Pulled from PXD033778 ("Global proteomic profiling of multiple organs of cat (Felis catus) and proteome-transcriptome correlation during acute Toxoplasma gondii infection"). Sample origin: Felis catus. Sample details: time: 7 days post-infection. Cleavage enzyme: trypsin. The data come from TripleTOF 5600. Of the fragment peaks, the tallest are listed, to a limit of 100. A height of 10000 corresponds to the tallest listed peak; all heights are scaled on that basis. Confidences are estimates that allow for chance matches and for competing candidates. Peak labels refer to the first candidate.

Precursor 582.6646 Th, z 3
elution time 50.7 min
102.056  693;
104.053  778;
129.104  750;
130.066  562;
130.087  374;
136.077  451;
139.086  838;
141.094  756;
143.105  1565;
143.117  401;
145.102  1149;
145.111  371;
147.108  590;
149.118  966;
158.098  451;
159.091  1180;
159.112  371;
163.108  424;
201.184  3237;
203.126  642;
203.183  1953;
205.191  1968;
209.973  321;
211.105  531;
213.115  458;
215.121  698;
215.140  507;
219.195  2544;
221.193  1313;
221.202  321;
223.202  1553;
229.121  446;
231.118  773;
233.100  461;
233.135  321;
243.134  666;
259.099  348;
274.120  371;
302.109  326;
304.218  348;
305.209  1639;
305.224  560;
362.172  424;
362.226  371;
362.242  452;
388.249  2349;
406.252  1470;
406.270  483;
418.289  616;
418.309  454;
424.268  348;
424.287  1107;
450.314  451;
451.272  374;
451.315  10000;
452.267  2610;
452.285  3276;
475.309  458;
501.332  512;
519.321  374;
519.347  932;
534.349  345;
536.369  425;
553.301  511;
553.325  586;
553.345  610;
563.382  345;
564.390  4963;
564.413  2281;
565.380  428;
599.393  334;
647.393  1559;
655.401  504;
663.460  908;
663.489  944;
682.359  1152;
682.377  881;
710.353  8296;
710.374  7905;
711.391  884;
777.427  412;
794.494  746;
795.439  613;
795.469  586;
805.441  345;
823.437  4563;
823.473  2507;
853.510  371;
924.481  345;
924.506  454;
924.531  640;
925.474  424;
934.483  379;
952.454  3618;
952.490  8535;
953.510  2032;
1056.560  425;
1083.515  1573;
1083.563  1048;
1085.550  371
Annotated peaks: immonium M (104.053), whole tag (305.209), a1 (424.287), y1 (451.315), b1 (452.285), a2 (553.325), y2 (564.413), y3 (663.460), a3 (682.377), b3 (710.374), b4-H2O (805.441), b4 (823.437), b5-H2O (934.483), b5 (952.490), b6 (1083.515)
Likeliest peptide: (+304.21)-FEELEMVLK(+304.21)
Confidence: high, 99%
Modified residues: an iTRAQ 8-plex tag on the N-terminus and an iTRAQ 8-plex tag on K9
Elemental formula: C66[13C]14H132N16[15N]2O22S
Monoisotopic mass: 1744.9895 Da
Error: -10.0 ppm
Share of listed intensity explained: 36%
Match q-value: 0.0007
Source protein: Ribosome receptor lysine/proline rich domain-containing protein (KTN1, A0ABI7YP03)
Position in protein: 905-913
Protein's organism: Felis catus